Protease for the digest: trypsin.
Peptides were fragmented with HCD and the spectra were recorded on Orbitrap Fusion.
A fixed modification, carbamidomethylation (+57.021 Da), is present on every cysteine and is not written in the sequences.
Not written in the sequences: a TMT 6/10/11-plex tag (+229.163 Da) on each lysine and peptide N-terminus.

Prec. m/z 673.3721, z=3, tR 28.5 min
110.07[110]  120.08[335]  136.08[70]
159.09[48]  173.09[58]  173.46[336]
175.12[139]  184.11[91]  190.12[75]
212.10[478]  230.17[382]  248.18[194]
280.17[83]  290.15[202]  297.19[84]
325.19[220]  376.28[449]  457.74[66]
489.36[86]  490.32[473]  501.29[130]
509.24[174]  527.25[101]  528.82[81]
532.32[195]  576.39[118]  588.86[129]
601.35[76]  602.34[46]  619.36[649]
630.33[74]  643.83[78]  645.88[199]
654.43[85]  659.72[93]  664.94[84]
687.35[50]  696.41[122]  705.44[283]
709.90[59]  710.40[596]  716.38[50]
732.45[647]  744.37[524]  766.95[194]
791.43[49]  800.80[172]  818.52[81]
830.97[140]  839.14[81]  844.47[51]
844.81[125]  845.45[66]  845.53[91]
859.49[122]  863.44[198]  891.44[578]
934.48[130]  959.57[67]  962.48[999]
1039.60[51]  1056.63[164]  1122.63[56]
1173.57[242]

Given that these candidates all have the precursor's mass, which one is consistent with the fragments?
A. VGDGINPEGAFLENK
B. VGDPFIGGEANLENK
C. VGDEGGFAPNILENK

Answer: C
Number of matched b and y ions: 5 for A, 5 for B and 15 for C.

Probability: 99%
What each peak is:
| m/z | ion |
|---|---|
| 120.08 | immonium F |
| 184.11 | PN-CO internal |
| 212.10 | PN internal |
| 230.17 | whole tag |
| 325.19 | PNI internal |
| 376.28 | y1 |
| 490.32 | y2 |
| 501.29 | b3 |
| 528.82 | y7++ |
| 601.35 | y3-H2O |
| 619.36 | y3 |
| 630.33 | b4 |
| 687.35 | b5 |
| 716.38 | a6 |
| 732.45 | y4 |
| 744.37 | b6 |
| 845.53 | y5 |
| 863.44 | a7 |
| 891.44 | b7 |
| 934.48 | a8 |
| 959.57 | y6 |
| 962.48 | b8 |
| 1039.60 | y7-NH3 |
| 1056.63 | y7 |
| 1173.57 | b10 |